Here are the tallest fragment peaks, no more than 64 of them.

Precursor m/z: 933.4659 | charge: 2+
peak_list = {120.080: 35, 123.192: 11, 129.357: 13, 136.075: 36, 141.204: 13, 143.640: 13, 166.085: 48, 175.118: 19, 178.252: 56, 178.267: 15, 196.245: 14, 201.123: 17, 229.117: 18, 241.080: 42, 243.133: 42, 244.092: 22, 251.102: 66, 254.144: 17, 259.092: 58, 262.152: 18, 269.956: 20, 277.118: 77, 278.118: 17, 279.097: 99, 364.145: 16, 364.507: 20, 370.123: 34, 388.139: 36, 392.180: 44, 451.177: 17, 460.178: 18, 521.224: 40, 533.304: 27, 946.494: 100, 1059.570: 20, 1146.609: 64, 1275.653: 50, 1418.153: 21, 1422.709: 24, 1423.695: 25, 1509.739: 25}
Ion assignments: 120.08 -> imm(F); 175.12 -> y1; 201.12 -> a2; 229.12 -> b2; 262.15 -> y2; 533.30 -> y5; 946.49 -> y9; 1059.57 -> y10; 1146.61 -> y11; 1275.65 -> y12; 1422.71 -> y13; 1509.74 -> y14
Best hit: IDQSFESLGENLSALSR
P(correct): 0.99
Other candidates: none
Mods: none; Molecular formula: C79H128N22O30; Calculated mass: 1864.9167 Da; Intensity explained: 31%; Order not shown by the fragments: I1-D2, G9-L12, S13-L15

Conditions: The proteins underwent trypsin digestion. Fragmentation method: HCD.